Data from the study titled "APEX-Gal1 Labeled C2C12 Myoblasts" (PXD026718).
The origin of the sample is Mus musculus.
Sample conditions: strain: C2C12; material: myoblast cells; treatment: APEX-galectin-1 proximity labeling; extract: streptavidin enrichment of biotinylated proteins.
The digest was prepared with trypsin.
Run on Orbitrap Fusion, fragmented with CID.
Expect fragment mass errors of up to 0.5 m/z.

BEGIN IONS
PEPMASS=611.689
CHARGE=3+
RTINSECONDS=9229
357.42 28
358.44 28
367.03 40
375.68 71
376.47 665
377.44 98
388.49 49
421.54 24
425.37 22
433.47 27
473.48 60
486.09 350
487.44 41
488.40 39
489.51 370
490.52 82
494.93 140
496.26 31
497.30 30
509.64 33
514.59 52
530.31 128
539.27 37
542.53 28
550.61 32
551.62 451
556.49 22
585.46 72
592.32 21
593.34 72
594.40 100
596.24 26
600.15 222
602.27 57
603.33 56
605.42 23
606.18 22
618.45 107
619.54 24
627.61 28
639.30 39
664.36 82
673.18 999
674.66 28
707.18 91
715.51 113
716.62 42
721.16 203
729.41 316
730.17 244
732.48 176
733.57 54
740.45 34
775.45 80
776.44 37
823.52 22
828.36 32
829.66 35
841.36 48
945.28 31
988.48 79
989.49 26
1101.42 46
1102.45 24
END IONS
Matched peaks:
376.47 → y1 +K(+229.16)
489.51 → y2 +I
618.45 → y3 +E
732.48 → y4 +N
740.45 → b5
841.36 → b6 +T
988.48 → b7 +F
494.93 → b7++
551.62 → b8++ +L
673.18 → b10++ +NE
729.41 → b11++ +I
715.51 → y4-NH3
594.40 → b4-NH3
486.09 → b7-H2O++ or a3
377.44 → y1 M+1
490.52 → y2 M+1
619.54 → y3 M+1
716.62 → y4-NH3 M+1
733.57 → y4 M+1
989.49 → b7 M+1
Sequence: (+229.16)-GINPETFLNEIK(+229.16)
Certainty: 0.99
Formula: C78[13C]8H139N17[15N]2O24
Theoretical neutral mass: 1832.0449 Da
Matched intensity: 64%
Protein: Integrin alpha-11 (Itga11, P61622)
Observed mass: 1832.045 Da
Order not shown by the fragments: G1-E5